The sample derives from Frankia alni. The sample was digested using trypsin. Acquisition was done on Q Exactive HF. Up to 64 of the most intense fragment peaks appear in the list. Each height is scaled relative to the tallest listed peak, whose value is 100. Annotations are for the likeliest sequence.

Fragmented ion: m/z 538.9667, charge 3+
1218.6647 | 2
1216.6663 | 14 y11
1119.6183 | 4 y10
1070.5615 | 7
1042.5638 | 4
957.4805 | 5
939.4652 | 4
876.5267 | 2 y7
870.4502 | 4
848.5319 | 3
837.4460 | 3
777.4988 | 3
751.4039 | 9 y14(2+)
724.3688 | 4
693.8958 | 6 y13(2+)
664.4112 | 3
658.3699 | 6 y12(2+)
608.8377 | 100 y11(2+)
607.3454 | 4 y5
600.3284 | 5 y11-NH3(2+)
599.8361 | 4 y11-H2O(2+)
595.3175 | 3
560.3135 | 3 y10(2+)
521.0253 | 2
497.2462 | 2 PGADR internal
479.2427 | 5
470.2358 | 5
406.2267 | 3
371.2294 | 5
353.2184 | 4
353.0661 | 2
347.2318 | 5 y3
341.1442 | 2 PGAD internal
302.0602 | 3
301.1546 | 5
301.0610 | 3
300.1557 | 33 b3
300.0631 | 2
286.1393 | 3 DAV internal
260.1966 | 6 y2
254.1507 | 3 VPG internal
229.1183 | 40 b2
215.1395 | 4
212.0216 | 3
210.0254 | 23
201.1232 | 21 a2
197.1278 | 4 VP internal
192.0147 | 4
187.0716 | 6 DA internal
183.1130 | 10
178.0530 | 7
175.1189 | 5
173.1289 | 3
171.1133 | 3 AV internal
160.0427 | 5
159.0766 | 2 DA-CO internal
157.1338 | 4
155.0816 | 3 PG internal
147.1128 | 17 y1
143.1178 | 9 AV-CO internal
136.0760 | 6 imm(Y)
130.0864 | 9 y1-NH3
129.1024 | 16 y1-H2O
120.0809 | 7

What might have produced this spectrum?
LDAVPGADRLPYSLK
Certainty: secure

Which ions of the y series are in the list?
y1, y2, y3, y5, y7, y10, y11, y12, y13 and y14.

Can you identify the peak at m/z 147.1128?
It is y1 at m/z 147.1128: the last residue (K), charge 1+.